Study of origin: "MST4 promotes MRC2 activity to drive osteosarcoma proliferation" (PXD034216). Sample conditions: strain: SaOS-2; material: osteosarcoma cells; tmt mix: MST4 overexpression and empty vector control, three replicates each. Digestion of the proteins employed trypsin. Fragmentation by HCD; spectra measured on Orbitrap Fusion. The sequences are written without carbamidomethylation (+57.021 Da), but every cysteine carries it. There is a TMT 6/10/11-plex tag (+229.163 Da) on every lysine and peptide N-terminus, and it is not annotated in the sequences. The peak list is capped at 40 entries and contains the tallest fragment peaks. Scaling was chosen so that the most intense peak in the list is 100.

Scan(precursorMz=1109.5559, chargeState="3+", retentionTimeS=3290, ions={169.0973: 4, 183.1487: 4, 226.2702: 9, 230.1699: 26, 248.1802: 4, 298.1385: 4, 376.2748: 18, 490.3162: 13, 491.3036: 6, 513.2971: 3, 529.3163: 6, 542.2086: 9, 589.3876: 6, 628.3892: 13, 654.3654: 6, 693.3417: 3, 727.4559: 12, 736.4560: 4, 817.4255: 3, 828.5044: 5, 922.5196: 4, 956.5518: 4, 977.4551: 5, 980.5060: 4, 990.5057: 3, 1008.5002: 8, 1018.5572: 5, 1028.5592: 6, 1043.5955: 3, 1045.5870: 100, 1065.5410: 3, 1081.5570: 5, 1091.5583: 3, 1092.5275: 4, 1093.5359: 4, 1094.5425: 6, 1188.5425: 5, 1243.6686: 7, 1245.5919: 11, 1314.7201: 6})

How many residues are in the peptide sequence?
26 residues long.

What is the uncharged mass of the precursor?
Evaluating 3 × (m/z − 1.00728) gives 3325.646 Da.

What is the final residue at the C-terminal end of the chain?
K, lysine.

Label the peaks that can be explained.
- cleaved tag, 230.1699
- EAP internal, 298.1385
- y1, 376.2748
- y2, 491.3036
- b3, 529.3163
- PAEED internal, 542.2086
- b4, 628.3892
- y3, 654.3654
- b5, 727.4559
- y4, 817.4255
- b6, 828.5044
- b7, 956.5518
- y5, 977.4551
- b8, 1043.5955
- y7, 1188.5425
- b10, 1243.6686
- y8, 1245.5919
- b11, 1314.7201

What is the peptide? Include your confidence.
1. DLAVVTQSAEAPAEEDLLGPNCYYDK (0.99)

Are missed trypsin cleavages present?
Zero.

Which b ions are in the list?
b3, b4, b5, b6, b7, b8, b10 and b11.

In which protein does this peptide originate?
Protein LSM14 homolog B (LSM14B, Q9BX40), residues 289 to 314.

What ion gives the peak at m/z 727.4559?
The ion at m/z 727.4559 is b5, corresponding to the first 5 residues (DLAVV), charge 1+.